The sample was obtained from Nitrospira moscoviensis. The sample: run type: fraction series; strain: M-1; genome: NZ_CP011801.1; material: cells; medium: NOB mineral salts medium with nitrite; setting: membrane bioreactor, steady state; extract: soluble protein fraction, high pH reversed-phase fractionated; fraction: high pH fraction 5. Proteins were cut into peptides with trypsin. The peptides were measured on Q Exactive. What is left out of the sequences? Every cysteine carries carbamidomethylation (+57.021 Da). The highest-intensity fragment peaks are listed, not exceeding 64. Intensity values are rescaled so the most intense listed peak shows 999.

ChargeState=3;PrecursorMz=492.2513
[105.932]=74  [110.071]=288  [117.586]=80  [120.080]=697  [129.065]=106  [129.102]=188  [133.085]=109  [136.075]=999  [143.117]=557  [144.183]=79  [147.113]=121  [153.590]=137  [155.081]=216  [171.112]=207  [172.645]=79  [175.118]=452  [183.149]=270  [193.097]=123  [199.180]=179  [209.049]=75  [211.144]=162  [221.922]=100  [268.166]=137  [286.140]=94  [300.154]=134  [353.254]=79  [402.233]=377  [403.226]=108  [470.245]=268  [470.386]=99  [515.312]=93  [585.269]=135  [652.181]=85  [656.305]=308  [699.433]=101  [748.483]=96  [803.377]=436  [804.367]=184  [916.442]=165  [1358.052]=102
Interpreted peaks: 110.071 (immonium H) | 120.080 (immonium F) | 129.065 (b2) | 136.075 (immonium Y) | 155.081 (GP internal) | 175.118 (y1) | 183.149 (PL-CO internal) | 211.144 (PL internal) | 268.166 (GPL internal) | 470.245 (y4) | 585.269 (y5) | 656.305 (y6) | 803.377 (y7)
Peptide matches:
1. AGYGPLLFADSAHR | probable, 90%
Calculated mass: 1473.7365 Da | Error: -3.0 ppm | Explained intensity: 54% | Backbone bonds with an ion: 6 of 13 | Neutral mass: 1473.732 Da